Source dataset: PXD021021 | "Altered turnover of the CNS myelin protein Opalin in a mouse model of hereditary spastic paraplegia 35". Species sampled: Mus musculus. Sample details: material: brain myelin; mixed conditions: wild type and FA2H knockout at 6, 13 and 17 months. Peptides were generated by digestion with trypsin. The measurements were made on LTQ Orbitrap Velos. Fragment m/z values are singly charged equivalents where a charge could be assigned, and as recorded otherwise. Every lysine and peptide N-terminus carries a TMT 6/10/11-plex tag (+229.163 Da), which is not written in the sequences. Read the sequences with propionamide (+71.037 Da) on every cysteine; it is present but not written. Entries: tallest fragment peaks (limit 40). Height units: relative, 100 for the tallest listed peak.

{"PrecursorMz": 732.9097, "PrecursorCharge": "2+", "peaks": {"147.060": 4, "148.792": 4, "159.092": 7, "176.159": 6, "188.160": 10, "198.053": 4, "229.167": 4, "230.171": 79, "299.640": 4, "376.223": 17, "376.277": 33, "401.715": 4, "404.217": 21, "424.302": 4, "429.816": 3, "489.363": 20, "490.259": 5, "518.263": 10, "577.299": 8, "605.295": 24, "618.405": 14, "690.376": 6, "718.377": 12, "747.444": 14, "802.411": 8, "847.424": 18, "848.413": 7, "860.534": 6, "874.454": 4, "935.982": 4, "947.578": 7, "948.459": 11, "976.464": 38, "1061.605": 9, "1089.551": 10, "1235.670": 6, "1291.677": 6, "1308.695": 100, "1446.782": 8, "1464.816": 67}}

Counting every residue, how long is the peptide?
8 residues in total.

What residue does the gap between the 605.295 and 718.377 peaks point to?
The gap amounts to 113.082; the matching residue is leucine or isoleucine (L/I) at residue mass 113.084.

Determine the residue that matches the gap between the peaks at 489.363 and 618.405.
gap=129.042; residue=glutamate (E); residue mass=129.043

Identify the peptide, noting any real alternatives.
CNSLEEIK, probability 99%

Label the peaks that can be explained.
[(376.277, "y1"), (489.363, "y2"), (618.405, "y3"), (747.444, "y4"), (860.534, "y5"), (947.578, "y6"), (1061.605, "y7"), (404.217, "b1"), (518.263, "b2"), (605.295, "b3"), (718.377, "b4"), (847.424, "b5"), (976.464, "b6"), (1089.551, "b7"), (376.223, "a1"), (577.299, "a3"), (1464.816, "precursor"), (230.171, "cleaved tag")]

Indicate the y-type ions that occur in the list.
y1, y2, y3, y4, y5, y6 and y7.

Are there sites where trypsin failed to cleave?
No missed sites.

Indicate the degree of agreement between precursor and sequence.
Expected m/z 732.9103; deviation -0.8 ppm.

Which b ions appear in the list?
b1, b2, b3, b4, b5, b6 and b7.